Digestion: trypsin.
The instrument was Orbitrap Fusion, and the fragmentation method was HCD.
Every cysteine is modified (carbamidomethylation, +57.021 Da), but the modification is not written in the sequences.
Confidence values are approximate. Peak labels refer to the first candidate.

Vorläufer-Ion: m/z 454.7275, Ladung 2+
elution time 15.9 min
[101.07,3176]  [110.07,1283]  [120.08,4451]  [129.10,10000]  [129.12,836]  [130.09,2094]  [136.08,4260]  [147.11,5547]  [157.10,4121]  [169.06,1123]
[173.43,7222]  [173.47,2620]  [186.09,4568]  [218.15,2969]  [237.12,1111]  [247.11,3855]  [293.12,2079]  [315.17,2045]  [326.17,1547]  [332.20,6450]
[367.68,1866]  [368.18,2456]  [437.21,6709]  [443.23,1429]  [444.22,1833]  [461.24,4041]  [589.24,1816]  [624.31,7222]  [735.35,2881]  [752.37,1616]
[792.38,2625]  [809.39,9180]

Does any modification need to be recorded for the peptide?
Nope.

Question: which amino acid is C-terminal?
K = lysine.

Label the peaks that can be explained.
147.11 is y1; 218.15 is y2; 332.20 is y3; 461.24 is y4; 624.31 is y5; 752.37 is y6; 809.39 is y7; 157.10 is b2; 130.09 is y1-NH3; 315.17 is y3-NH3; 443.23 is y4-H2O; 444.22 is y4-NH3; 735.35 is y6-NH3; 367.68 is y6-H2O 2+; 368.18 is y6-NH3 2+; 792.38 is y7-NH3; 129.10 is a2; 186.09 is internal GQ; 293.12 is internal YE; 101.07 is Imm-Q; 136.08 is Imm-Y

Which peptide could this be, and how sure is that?
VGQYENAK
Confidence in the match: high, 99%

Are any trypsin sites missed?
None present.

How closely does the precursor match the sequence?
From the calculated m/z, 454.7272, an error of +0.6 ppm follows.